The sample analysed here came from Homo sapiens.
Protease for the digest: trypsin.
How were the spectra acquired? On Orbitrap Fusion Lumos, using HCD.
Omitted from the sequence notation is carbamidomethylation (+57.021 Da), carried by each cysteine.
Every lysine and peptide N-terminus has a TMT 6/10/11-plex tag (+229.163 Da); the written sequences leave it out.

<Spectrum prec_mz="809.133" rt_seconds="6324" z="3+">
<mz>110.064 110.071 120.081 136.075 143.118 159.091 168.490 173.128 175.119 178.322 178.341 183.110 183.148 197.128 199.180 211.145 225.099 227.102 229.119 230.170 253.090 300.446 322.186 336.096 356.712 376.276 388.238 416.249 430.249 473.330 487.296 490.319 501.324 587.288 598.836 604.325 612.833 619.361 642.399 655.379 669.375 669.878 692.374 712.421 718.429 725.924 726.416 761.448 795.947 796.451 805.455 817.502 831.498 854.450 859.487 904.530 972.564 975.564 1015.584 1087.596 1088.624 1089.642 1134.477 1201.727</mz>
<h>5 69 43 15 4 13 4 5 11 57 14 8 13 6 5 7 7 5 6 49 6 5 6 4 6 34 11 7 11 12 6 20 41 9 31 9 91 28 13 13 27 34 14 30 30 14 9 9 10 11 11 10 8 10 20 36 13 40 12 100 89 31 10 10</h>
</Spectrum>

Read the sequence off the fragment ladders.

The neutral mass of the precursor (m/z 809.133, 3+) is 2424.377 Da.

From a start of water plus a proton (19.018), the y ions read from the C-terminal end:
y1 376.276: +357.258 = K(+229.16)
y2 490.319: +114.043 = N
y3 619.361: +129.042 = E
y4 718.429: +99.068 = V
y5 817.502: +99.073 = V
y6 904.530: +87.028 = S
y7 975.564: +71.034 = A
y9 1201.727: +226.163 = maybe L/I + L/I
How far from the last y ion to MH+? 1223.66 = a gap that this step does not resolve

b series, read from the N-terminus, beginning at a proton (1.007):
b2 388.238: +387.231 = a mass that would fit A + S, or G + T, after taking off the terminal +229.16
b3 501.324: +113.086 = L/I
b5 712.421: +211.097 = a mass that would fit N + P
b6 859.487: +147.066 = F
b7 972.564: +113.077 = L/I
b8 1087.596: +115.032 = D

Joining the ladders at b 1087.596 and y 1201.727: 137.07 = H

Together the steps give [387.231]L[211.097]FLDH[226.163]ASVVENK, with each open stretch written as its mass. I and L are not distinguished.

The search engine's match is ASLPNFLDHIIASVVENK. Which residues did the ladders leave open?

The gap of 387.231 is (+229.16)-AS, calculated 387.232.
The gap of 211.097 is PN, calculated 211.096.
The gap of 226.163 is II, calculated 226.168.
The peptide's calculated mass is 2424.378 Da.

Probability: 99%
Peak labels: 1087.596 is b8 | 612.833 is b9²⁺ | 110.071 is immonium H | 230.170 is tag ion | 120.081 is immonium F | 501.324 is b3 | 975.564 is y7 | 904.530 is y6 | 376.276 is y1 | 669.878 is b10²⁺ M+1 | 712.421 is b5 | 718.429 is y4 | 619.361 is y3 | 669.375 is b10²⁺ | 490.319 is y2 | 859.487 is b6 | 725.924 is b11²⁺ | 183.148 is internal-LP-CO | 972.564 is b7 | 473.330 is a3 | 388.238 is b2 | 796.451 is b13-H2O²⁺ M+1 | 1201.727 is y9 | 817.502 is y5 | 795.947 is b13-H2O²⁺ | 604.325 is b9-NH3²⁺ | 831.498 is a6 | 211.145 is internal-LP | 229.119 is internal-LD